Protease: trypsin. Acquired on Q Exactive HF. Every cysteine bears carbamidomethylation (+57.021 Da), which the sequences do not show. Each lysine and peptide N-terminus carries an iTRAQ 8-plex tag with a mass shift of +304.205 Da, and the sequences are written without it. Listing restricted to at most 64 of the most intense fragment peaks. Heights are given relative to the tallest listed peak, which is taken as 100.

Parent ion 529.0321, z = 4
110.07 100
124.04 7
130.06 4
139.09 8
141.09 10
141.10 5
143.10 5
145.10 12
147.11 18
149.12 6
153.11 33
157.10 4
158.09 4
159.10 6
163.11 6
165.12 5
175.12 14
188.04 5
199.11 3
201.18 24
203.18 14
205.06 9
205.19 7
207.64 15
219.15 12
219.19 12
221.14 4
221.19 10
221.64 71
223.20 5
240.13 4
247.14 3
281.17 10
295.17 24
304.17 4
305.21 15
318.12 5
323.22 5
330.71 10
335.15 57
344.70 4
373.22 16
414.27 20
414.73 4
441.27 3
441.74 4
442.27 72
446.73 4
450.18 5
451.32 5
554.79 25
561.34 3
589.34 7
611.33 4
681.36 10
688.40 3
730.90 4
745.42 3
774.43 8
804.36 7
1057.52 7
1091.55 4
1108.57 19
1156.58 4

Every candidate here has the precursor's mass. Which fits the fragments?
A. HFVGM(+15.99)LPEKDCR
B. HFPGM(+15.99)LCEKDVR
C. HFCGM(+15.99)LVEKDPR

A fits best.

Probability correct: 99%
Annotated peaks:
110.07 → immonium H
157.10 → internal-VG
158.09 → y1-NH3
175.12 → y1
205.06 → internal-GM(+15.99)
219.15 → internal-FV-CO
221.64 → b1++
247.14 → internal-FV
295.17 → b2++
305.21 → cleaved tag
318.12 → y2-NH3
335.15 → y2
344.70 → b3++
373.22 → b4++
414.27 → a1
441.74 → y4++
442.27 → b1
446.73 → b5++
450.18 → y3
554.79 → y6++
561.34 → a2
589.34 → b2
611.33 → y7++
688.40 → b3
745.42 → b4
774.43 → internal-PEKD
1091.55 → y6-NH3
1108.57 → y6